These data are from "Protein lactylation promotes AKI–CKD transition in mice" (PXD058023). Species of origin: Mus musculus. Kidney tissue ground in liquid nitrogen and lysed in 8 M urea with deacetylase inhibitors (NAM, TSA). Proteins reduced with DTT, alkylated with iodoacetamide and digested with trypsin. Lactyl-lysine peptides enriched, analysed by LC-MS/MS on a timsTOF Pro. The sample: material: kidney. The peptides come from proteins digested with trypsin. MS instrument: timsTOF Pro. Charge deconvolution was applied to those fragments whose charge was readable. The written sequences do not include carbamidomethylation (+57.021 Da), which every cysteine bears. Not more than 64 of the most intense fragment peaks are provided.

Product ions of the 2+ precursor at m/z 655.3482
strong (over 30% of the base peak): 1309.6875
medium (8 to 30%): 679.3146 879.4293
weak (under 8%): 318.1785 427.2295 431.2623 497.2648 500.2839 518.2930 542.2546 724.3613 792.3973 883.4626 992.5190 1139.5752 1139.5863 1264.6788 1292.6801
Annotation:
y3 427.2295
y4 542.2546
y5 679.3146
y6 792.3973
y7 879.4293
y8 992.5190
y9 1139.5863
b3 318.1785
b4 431.2623
b5 518.2930
b8 883.4626
b5-18 500.2839
precursor 1309.6875
What it could be:
1) GLFISIHDK[hydroxyisobutyryl]GH | 0.90
Modified residues: hydroxyisobutyrylation on K9
Mass error: -0.6 ppm
Backbone bonds with an ion: 7 of 10
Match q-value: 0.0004
From protein: NADP-dependent malic enzyme (Me1, P06801)
Position in protein: 122-132
Cleavage: one end was not made by the enzyme
Order not shown by the fragments: G1-L2, K9-H11